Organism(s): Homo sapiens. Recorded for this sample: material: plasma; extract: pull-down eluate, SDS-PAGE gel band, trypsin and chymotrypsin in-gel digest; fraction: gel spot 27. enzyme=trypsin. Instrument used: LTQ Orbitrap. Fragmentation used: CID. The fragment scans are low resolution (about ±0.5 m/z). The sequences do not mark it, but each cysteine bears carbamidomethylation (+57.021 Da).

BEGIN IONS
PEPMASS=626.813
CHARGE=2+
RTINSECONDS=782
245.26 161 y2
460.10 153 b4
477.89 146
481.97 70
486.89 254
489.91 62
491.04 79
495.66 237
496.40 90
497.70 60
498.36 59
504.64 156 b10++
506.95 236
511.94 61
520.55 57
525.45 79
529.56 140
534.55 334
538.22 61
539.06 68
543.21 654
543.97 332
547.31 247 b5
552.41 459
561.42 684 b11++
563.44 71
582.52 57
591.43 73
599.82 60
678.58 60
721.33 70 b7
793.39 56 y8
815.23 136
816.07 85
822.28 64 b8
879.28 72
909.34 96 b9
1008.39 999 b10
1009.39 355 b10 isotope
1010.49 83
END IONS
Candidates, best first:
- NKGCSSSTSVLL | secure, 99%
Share of listed intensity explained: 42%
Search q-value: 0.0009
Protein match: Thrombospondin-1 (THBS1, P07996)
Taxon: Homo sapiens
Observed mass: 1251.611 Da
Cleavage: one end was not made by the enzyme